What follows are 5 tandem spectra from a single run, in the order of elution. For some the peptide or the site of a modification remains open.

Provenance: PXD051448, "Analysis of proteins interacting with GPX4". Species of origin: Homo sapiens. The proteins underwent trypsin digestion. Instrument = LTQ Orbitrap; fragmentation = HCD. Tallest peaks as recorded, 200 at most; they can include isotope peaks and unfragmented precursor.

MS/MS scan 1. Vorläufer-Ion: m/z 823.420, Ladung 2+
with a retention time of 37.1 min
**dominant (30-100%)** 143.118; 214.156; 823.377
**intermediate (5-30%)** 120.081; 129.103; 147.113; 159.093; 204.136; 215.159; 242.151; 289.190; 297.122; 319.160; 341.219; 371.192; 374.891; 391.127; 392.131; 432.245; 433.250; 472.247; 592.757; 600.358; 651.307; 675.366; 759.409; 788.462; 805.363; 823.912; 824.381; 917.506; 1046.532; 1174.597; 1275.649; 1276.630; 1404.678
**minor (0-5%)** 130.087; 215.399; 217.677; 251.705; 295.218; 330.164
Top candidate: (cam)-LAETQEEISAEVAAK 0.65; else other 0.35
Observed mass: 1644.825 Da
Peak assignments: 129.103 -> y1-18, 130.087 -> y1-17, 143.118 -> a1, 147.113 -> y1, 214.156 -> a2, 215.159 -> a2 isotope, 242.151 -> b2, 289.190 -> y3, 330.164 -> internal-EIS, 371.192 -> b3, 472.247 -> b4, 675.366 -> y7, 788.462 -> y8, 917.506 -> y9, 1046.532 -> y10, 1174.597 -> y11, 1275.649 -> y12, 1404.678 -> y13

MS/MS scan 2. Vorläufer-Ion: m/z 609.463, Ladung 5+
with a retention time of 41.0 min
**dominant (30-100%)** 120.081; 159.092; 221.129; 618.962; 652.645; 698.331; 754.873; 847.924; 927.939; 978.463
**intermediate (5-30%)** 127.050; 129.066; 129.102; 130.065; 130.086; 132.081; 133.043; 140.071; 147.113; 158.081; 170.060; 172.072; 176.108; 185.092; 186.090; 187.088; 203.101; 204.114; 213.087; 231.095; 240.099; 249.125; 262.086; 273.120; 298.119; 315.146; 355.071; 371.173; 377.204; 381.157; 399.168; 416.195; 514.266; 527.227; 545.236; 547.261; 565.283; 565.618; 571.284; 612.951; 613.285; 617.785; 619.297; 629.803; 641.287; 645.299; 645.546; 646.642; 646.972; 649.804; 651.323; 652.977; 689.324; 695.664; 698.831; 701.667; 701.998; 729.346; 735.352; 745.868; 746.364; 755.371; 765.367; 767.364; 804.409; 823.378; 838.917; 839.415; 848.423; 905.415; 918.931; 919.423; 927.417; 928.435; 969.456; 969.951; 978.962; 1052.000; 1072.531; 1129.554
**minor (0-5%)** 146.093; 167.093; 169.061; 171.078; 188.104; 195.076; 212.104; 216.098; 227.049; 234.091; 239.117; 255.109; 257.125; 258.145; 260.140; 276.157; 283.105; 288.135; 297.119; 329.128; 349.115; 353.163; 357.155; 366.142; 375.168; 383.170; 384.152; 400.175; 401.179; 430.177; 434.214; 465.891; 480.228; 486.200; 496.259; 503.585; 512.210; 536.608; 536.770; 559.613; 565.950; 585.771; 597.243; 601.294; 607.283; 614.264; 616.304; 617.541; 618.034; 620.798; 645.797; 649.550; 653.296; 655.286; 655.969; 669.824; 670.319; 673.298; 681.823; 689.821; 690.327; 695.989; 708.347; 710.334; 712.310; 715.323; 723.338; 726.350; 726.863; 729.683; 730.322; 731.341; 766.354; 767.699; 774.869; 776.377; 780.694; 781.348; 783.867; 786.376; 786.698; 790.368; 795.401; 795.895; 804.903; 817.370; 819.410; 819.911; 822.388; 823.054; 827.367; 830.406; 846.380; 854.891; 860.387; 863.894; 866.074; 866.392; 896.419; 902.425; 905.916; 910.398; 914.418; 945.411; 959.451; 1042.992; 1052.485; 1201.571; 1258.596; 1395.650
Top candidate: WTHDKYQGDGIVEDEEETM(ox)ENNEEK picked at isotope +2 0.75; else other 0.25
Observed mass: 3042.279 Da (M+2 peak)
Peak assignments: 129.102 -> y1-18, 130.086 -> y1-17, 147.113 -> y1, 159.092 -> immonium W, 203.101 -> y3^2+, 258.145 -> y2-18, 260.140 -> a2, 276.157 -> y2, 288.135 -> b2, 416.195 -> b6^2+, 480.228 -> b7^2+, 765.367 -> b13^2+, 959.451 -> b7

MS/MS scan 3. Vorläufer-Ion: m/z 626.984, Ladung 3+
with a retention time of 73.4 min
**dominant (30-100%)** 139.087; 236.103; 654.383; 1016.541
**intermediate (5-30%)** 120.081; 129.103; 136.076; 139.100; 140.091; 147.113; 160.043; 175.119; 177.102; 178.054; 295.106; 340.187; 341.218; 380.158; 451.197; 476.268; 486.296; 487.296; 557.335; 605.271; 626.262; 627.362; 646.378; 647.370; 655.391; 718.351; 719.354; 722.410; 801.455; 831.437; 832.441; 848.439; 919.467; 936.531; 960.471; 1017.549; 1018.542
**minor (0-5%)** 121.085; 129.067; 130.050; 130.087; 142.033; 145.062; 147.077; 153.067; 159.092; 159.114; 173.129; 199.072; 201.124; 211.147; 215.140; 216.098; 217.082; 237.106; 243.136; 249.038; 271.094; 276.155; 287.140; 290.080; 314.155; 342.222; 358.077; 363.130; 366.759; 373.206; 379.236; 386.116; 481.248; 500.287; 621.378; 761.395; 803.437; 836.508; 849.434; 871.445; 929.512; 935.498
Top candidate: (cam)-RFDEILEASDGIMVAR 0.45; else RFD(cam)EILEASDGIMVAR 0.15; else RFDE(cam)ILEASDGIMVAR 0.10; else other 0.30
The site of the modification is ambiguous.
Observed mass: 1877.930 Da
Peak assignments (top candidate): 120.081 -> immonium F, 121.085 -> immonium F isotope, 175.119 -> y1, 476.268 -> y4, 605.271 -> b4, 646.378 -> y6, 718.351 -> b5, 719.354 -> b5 isotope, 761.395 -> y7, 831.437 -> b6, 832.441 -> b6 isotope, 848.439 -> y8, 919.467 -> y9, 960.471 -> b7

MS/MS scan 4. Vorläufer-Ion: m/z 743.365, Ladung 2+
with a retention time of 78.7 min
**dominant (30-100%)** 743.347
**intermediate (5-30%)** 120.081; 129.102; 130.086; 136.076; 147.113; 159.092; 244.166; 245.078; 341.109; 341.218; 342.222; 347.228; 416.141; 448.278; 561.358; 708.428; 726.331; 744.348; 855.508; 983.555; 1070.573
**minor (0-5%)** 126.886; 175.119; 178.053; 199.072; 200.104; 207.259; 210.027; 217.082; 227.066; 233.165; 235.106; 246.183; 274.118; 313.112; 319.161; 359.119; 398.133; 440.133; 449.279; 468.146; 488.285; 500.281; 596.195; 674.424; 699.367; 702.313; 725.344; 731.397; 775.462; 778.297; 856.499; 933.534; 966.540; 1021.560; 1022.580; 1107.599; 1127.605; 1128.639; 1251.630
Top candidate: (fo)-DTNGSQFFITTVK 0.75; else DT(fo)NGSQFFITTVK 0.10; else other 0.15
The site of the modification is ambiguous.
Protein match: Peptidyl-prolyl cis-trans isomerase B (PPIB, P23284)
Observed mass: 1484.715 Da
Peak assignments (top candidate): 120.081 -> immonium F, 129.102 -> y1-18, 130.086 -> y1-17, 147.113 -> y1, 217.082 -> a2, 227.066 -> b2-18, 245.078 -> b2, 246.183 -> y2, 341.109 -> b3-18, 347.228 -> y3, 359.119 -> b3, 398.133 -> b4-18, 416.141 -> b4, 448.278 -> y4, 449.279 -> y4 isotope, 561.358 -> y5, 708.428 -> y6, 778.297 -> b7, 855.508 -> y7, 966.540 -> y8-17, 983.555 -> y8, 1070.573 -> y9, 1127.605 -> y10

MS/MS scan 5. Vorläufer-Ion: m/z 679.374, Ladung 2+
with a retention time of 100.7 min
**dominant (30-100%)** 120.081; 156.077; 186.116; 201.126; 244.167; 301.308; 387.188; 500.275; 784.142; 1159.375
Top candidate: VTEGLVDVILYH 0.80; else other 0.20
Observed mass: 1356.733 Da
Peak assignments: 156.077 -> y1, 201.126 -> b2, 387.188 -> b4, 500.275 -> b5